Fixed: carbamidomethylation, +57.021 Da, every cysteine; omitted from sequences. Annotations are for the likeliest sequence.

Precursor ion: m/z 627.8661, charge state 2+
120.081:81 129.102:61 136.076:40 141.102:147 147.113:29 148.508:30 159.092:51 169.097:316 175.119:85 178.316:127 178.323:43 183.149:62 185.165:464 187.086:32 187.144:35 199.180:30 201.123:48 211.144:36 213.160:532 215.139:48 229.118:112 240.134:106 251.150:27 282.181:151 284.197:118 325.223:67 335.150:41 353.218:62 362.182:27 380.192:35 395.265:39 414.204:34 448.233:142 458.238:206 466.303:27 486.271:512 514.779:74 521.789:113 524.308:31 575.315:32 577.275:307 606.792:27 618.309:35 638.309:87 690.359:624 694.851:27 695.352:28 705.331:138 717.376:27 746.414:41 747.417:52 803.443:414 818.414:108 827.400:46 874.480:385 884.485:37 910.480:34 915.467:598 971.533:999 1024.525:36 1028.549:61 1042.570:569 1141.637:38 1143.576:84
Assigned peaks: internal-AP-28 141.102, internal-AP 169.097, y1 175.119, a2 185.165, b2 213.160, internal-APA 240.134, internal-PAI 282.181, b3 284.197, y2 335.150, internal-APAI 353.218, internal-PAIL 395.265, y3 448.233, y8^2+ 486.271, y9^2+ 521.789, internal-PAILE 524.308, y4 577.275, y5 690.359, y6 803.443, y7 874.480, y8 971.533, y9 1042.570, y10 1141.637
Matches:
1) LVAPAILELCR | 98%
Chemical formula: C56H99N15O15S
Theoretical neutral mass: 1253.7166 Da
Precursor mass error: +0.9 ppm
Backbone bonds with an ion: 10 of 10
Measured neutral mass: 1253.718 Da
Order taken from the database: none
Likely also present: IDLPLQEWSR (2+), giving b2 229.118, y5 705.331, y6 818.414, y7 915.467, y8 1028.549, y9 1143.576

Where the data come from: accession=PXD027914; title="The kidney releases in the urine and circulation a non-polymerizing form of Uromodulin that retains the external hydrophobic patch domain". Experimental condition: organism: Homo sapiens; method: Orbitrap Fusion Lumos, trypsin digest, EThcD. The protease used was trypsin. Fragmentation: HCD.